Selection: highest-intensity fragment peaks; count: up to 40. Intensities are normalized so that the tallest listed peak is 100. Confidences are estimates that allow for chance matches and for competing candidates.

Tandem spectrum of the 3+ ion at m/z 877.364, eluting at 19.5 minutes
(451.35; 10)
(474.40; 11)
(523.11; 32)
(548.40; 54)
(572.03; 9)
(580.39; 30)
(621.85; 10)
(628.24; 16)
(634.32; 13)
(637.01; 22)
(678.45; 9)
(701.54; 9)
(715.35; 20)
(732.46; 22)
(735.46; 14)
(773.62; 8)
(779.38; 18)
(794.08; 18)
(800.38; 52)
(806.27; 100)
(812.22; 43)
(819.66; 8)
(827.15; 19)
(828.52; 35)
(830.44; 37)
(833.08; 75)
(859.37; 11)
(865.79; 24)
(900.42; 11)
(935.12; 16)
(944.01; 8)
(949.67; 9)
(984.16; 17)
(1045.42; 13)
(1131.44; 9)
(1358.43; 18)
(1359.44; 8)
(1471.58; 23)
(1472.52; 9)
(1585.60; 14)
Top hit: [+304.2071]-SAS[+79.9663]S[+79.9663]DTSEELNSQDS[+79.9663]PK[+304.2071]
Match confidence: 0.20
Not ruled out: [+304.2071]-SASS[+79.9663]DTS[+79.9663]EELNSQDS[+79.9663]PK[+304.2071] (confidence 0.20); [+304.2071]-SAS[+79.9663]SDTS[+79.9663]EELNSQDS[+79.9663]PK[+304.2071] (confidence 0.15); [+304.2071]-SASS[+79.9663]DT[+79.9663]SEELNSQDS[+79.9663]PK[+304.2071] (confidence 0.10)
Precursor neutral mass: 2629.070 Da
Fragment matches for the first candidate: 451.35: y1+, 548.40: y2+, 715.35: y3+, 830.44: y4+, 1045.42: y6+, 523.11: y6++, 580.39: y7++, 637.01: y8++, 701.54: y9++, 1358.43: b9+, 1471.58: b10+, 1585.60: b11+, 732.46: y4-H3PO4+, 474.40: y6-H3PO4++, 800.38: y11-H2O++, 1131.44: b8-H3PO4+, 1359.44: b9+ isotope, 1472.52: b10+ isotope

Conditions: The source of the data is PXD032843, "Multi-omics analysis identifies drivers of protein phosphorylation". Species: Mus musculus. Sample details: strain: Collaborative Cross strains (mixed in multiplex); material: kidney; treatment: fasted 6 hours; extract: Fe-NTA phosphopeptide enrichment; multiplexed samples: male and female mice of 58 Collaborative Cross strains plus pooled reference. Protease: trypsin. Fragmentation by CID. Fragment masses are of low resolution, good to about 0.5 m/z.